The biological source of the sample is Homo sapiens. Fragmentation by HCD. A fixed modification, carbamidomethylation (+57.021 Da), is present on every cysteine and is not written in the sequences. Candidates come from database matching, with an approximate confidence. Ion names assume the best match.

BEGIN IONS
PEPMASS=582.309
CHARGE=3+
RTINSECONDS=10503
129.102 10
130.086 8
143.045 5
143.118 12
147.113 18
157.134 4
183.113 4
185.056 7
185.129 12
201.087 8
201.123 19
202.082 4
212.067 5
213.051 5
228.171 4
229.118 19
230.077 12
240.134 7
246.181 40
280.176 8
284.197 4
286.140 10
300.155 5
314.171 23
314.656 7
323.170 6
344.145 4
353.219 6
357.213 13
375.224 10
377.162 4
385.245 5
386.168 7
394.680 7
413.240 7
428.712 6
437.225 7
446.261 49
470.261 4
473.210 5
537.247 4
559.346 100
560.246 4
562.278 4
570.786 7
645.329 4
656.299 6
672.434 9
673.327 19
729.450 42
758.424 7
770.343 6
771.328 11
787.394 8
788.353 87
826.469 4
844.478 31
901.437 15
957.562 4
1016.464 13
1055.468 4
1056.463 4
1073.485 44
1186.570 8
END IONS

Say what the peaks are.
ion	m/z
y5	559.346
b7	788.353
y4	446.261
b10	1073.485
y7	729.450
y2	246.181
y8	844.478
int IAE	314.171
int LD	229.118
int SL	201.123
b6	673.327
y1	147.113
b8	901.437
y3-H2O	357.213
b9	1016.464
b2	230.077
int IA	185.129
b7-NH3	771.328
int LDG	286.140
y3	375.224
y1-H2O	129.102
y6	672.434
y5++	280.176
int AE	201.087
b11	1186.570
y1-NH3	130.086
y14++	758.424
b7-NH3++	386.168
int IAEV	413.240
b7++	394.680
b6-NH3	656.299
b7-H2O	770.343
b4	473.210
b2-NH3	213.051
b2-H2O	212.067
int AEV	300.155
int IA-CO	157.134
y8-H2O	826.469
a6	645.329
int DLD	344.145
a2	202.082
int SL-H2O	183.113
b10++	537.247
b10-NH3	1056.463
y2-H2O	228.171
y9	957.562
b5	560.246
b10-H2O	1055.468
int GII	284.197

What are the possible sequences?
DNSRSLDLDGIIAEVK, firm, 99%

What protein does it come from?
Keratin, type II cytoskeletal 7 (KRT7, P08729), residues 250 to 265.